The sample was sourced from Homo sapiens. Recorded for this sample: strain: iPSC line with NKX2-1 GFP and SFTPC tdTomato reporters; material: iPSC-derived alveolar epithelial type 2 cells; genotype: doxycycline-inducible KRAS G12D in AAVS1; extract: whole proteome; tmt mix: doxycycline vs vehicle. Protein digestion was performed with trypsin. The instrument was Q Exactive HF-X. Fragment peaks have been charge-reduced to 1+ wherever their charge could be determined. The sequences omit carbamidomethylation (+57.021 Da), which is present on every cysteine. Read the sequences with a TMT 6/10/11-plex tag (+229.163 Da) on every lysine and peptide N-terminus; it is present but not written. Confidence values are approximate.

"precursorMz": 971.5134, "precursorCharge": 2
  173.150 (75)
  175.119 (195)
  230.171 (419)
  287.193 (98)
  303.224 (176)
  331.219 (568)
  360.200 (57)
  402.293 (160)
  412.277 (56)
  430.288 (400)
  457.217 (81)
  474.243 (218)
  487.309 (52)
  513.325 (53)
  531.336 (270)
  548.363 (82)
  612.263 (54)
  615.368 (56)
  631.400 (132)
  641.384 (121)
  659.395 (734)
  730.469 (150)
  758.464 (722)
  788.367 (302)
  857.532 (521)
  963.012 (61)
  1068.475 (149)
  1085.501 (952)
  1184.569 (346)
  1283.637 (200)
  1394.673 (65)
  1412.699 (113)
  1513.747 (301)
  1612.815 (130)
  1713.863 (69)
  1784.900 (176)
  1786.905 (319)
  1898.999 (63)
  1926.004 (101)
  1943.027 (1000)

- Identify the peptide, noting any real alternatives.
  - TVTQVVPAEGQENGQR (0.99)

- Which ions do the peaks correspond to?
  175.12: y(1) +R, 360.20: y(3) +GQ, 474.24: y(4) +N, 788.37: y(7) +GQE, 1085.50: y(10) +PAE, 1184.57: y(11) +V, 1283.64: y(12) +V, 331.22: b(1) +T, 430.29: b(2) +V, 531.34: b(3) +T, 659.40: b(4) +Q, 758.46: b(5) +V, 857.53: b(6) +V, 457.22: y(4)-17, 1068.48: y(10)-17, 1394.67: y(13)-17, 412.28: b(2)-18, 513.33: b(3)-18, 641.38: b(4)-18, 303.22: a(1), 402.29: a(2), 631.40: a(4), 730.47: a(5), 963.01: precursor-17(2+), 612.26: PAEGQE internal, 230.17: intact tag

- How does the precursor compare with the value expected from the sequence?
  Calculated m/z 971.5132 implies an error of +0.2 ppm.